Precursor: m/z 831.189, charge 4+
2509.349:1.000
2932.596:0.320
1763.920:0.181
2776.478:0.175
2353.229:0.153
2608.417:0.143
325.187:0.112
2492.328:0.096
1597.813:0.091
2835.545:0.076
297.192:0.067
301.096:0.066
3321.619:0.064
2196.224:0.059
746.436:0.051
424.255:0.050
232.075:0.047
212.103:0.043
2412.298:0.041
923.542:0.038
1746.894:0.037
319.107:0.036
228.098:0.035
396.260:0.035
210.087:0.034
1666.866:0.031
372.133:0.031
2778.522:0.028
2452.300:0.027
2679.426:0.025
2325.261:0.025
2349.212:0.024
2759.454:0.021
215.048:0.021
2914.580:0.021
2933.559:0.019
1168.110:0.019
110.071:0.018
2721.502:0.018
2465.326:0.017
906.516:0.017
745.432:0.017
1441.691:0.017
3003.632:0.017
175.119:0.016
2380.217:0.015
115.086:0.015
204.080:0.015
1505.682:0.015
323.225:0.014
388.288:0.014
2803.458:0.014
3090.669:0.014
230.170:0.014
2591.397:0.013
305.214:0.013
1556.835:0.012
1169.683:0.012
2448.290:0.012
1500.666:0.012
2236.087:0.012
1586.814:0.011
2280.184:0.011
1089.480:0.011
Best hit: AC[Carbamidomethyl]SAPGGLVPSEK[TMTpro]PPTMSQAQPSIPRPTR 0.99
Monoisotopic mass: 3320.7294 Da; Protein: C2CD2-like (C2cd2l, F7EUW3); Location: 259-287; Protein's organism: Rattus norvegicus; Order taken from the database: A1-C2, P15-Q21, P22-T28
Peak assignments:
y1 175.119
y8 923.542
y15 1666.866
y16 1763.920
y17 2196.224
y18 2325.261
y19 2412.298
y20 2509.349
y21 2608.417
y22 2721.502
y23 2778.522
y24 2835.545
y25 2932.596
y26 3003.632
y27 3090.669
b2 232.075
b3 319.107
y8-NH3 906.516
y16-NH3 1746.894
y20-NH3 2492.328
y21-NH3 2591.397
y25-H2O 2914.580
b3-H2O 301.096
b4-H2O 372.133
a2 204.080
PGG internal 212.103
PGGL internal 325.187
PGGLV internal 424.255
PSEK[TMTpro] internal 746.436
whole tag 305.214

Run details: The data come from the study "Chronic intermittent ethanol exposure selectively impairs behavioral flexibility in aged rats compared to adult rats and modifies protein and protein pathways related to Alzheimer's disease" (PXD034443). The sample was taken from Rattus norvegicus. Sample details: material: hippocampus; time: young adult (8 weeks old at start); tmt mix: ethanol gavage and water gavage rats; fraction: 24. The protease here was trypsin. The data come from Q Exactive HF.